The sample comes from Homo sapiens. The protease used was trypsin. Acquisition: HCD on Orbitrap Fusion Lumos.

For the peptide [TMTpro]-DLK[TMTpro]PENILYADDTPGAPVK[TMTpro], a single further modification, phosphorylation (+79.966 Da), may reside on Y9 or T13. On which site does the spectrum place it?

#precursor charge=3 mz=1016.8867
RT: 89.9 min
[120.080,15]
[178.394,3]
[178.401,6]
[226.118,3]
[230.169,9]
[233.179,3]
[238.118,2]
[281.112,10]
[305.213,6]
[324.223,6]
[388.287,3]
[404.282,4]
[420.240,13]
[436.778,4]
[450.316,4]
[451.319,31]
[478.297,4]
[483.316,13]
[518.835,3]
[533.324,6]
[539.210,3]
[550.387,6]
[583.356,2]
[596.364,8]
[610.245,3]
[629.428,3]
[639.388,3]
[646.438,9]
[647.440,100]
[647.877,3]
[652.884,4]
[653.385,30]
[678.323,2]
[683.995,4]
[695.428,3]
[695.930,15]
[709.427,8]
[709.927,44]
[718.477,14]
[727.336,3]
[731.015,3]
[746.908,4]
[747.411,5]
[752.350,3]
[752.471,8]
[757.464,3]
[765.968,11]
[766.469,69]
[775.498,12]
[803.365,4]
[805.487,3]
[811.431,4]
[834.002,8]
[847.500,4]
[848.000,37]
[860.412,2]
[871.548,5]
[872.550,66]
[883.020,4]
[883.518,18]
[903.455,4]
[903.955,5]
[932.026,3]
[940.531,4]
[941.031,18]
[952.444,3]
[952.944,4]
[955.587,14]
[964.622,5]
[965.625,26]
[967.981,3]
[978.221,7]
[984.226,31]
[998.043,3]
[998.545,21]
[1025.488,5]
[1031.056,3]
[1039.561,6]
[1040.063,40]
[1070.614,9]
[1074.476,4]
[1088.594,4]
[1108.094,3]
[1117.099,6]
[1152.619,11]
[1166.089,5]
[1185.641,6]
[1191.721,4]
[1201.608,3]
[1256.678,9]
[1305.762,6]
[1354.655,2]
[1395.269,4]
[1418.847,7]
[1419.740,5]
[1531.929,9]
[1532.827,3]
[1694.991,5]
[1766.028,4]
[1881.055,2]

[TMTpro]-DLK[TMTpro]PENILYADDT[Phospho]PGAPVK[TMTpro], modified at T13. Evidence: b9²⁺ at 848.000, b11²⁺ at 941.031 and b12²⁺ at 998.545. Fits T13. Does not fit Y9.

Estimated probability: 99%
Assignments: 451.319: y1, 550.387: y2, 647.440: y3, 324.223: y3²⁺, 718.477: y4, 775.498: y5, 872.550: y6, 436.778: y6²⁺, 1354.655: y10, 420.240: b1, 533.324: b2, 965.625: b3, 483.316: b3²⁺, 1191.721: b5, 596.364: b5²⁺, 1305.762: b6, 653.385: b6²⁺, 1418.847: b7, 709.927: b7²⁺, 1531.929: b8, 766.469: b8²⁺, 1694.991: b9, 848.000: b9²⁺, 1766.028: b10, 883.518: b10²⁺, 1881.055: b11, 941.031: b11²⁺, 998.545: b12²⁺, 1166.089: b15²⁺, 1201.608: b16²⁺, 629.428: y3-H2O, 955.587: y7-H3PO4, 478.297: y7-H3PO4²⁺, 1070.614: y8-H3PO4, 1185.641: y9-H3PO4, 1256.678: y10-H3PO4, 1419.740: y11-H3PO4, 1532.827: y12-H3PO4, 757.464: b8-H2O²⁺, 932.026: b11-H2O²⁺, 1040.063: b13-H3PO4²⁺, 1088.594: b14-H3PO4²⁺, 1117.099: b15-H3PO4²⁺, 1152.619: b16-H3PO4²⁺, 984.226: parent-H3PO4³⁺, 226.118: int. PGA, 305.213: tag ion